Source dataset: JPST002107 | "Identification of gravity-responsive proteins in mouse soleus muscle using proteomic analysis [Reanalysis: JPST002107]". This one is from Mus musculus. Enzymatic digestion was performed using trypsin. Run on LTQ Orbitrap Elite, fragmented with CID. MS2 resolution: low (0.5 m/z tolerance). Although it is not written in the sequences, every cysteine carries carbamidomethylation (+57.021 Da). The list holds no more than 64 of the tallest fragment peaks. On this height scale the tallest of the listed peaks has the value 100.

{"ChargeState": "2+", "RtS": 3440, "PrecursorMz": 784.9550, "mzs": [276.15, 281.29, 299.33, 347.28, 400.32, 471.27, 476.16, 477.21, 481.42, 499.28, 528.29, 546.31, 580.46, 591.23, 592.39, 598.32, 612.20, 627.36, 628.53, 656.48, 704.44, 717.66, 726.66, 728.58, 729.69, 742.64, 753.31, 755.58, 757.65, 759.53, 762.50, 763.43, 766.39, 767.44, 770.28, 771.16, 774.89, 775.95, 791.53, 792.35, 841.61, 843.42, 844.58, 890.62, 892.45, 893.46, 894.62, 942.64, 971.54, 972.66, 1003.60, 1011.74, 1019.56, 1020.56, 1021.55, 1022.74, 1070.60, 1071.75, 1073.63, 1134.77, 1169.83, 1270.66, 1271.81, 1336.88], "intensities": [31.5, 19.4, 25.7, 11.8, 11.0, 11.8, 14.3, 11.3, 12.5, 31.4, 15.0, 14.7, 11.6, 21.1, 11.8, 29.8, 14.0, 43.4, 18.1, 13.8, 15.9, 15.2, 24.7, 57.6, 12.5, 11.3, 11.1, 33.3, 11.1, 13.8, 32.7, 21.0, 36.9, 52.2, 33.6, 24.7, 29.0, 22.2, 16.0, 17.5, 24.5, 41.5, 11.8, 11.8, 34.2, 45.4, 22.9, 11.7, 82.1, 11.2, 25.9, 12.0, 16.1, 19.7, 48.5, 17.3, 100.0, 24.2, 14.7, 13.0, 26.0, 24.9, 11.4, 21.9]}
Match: GKITVVQDTPEILR
Confidence: 0.99
Alternative assignments: none found
Precursor mass error: +1.3 ppm | Protein match: Nebulin (Neb, A0A571BF58) | Species: Mus musculus | Neutral mass: 1567.895 Da | Residues the ladder does not order: G1-I3, P10-R14
Marked peaks: b3-H2O (281.29), b3 (299.33), b4 (400.32), a5 (471.27), b5-H2O (481.42), b5 (499.28), b6-H2O (580.46), b6 (598.32), y5 (627.36), y5 iso1 (628.53), b7 (726.66), y6 (728.58), y6 iso1 (729.69), b8 (841.61), y7 (843.42), y7 iso1 (844.58), b9 (942.64), y8 (971.54), y8 iso1 (972.66), b10-H2O (1021.55), b10-H2O iso1 (1022.74), y9 (1070.60), y9 iso1 (1071.75), y10 (1169.83), y11 (1270.66), y11 iso1 (1271.81)